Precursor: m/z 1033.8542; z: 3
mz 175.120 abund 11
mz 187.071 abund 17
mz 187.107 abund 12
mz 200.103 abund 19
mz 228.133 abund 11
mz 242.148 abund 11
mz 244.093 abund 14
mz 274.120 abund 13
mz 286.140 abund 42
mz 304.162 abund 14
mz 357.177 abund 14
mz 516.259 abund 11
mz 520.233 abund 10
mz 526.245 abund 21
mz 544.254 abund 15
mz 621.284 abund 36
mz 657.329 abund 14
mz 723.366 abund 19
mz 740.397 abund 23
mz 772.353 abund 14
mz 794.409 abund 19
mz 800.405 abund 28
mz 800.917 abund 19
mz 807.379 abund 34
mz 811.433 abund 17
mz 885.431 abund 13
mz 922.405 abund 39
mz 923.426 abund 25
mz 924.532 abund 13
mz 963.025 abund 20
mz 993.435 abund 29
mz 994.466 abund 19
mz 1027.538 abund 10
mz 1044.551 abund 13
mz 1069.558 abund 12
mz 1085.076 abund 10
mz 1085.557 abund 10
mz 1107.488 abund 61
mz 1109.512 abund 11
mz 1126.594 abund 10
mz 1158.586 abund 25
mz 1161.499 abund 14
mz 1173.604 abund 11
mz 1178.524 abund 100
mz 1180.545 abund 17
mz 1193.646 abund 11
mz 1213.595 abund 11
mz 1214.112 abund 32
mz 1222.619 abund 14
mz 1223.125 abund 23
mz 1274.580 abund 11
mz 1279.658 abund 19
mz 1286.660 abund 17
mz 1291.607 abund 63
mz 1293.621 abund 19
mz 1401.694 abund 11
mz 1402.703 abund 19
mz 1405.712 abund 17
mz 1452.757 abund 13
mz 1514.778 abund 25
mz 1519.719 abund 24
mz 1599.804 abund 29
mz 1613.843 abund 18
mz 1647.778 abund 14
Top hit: DAVLNNLALSDVNLQDIIANADSVTSEER - 0.99
Molecular formula: C129H215N37O51 | Share of listed intensity explained: 53% | Backbone bonds with an ion: 18 of 28 | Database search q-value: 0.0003 | Stretches of unproven order: D1-A2, L4-L7, S10-D11, V12-L14, D16-I17, S23-V24, S26-E27
Labelled peaks: 175.120 [y1] | 304.162 [y2] | 520.233 [y4] | 621.284 [y5] | 807.379 [y7] | 922.405 [y8] | 993.435 [y9] | 1107.488 [y10] | 1178.524 [y11] | 1291.607 [y12] | 1519.719 [y14] | 1647.778 [y15] | 187.071 [b2] | 286.140 [b3] | 740.397 [b7] | 811.433 [b8] | 924.532 [b9] | 1126.594 [b11] | 1452.757 [b14] | 1161.499 [y11-NH3] | 1274.580 [y12-NH3] | 723.366 [b7-NH3] | 794.409 [b8-NH3] | 187.107 [SV internal] | 228.133 [LN internal] | 242.148 [LQ internal] | 244.093 [QD internal] | 357.177 [LQD internal]
Probably co-isolated: AAGASWIQFDEPTLVLDLEAHQLEAFTK (3+, m/z 1034.19): 200.103 [b3] | 544.254 [b6] | 657.329 [b7] | 1044.551 [y9] | 1401.694 [y12] | 1514.778 [y13] | 1613.843 [y14]

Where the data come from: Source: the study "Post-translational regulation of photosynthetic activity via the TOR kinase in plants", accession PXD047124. This one is from Nicotiana benthamiana. Recorded for this sample: material: leaf; treatment: biotin labelling; time: 2 h; extract: streptavidin enrichment of biotinylated proteins. Protease used: trypsin. Tandem mass spectra were obtained on Q Exactive by means of HCD fragmentation.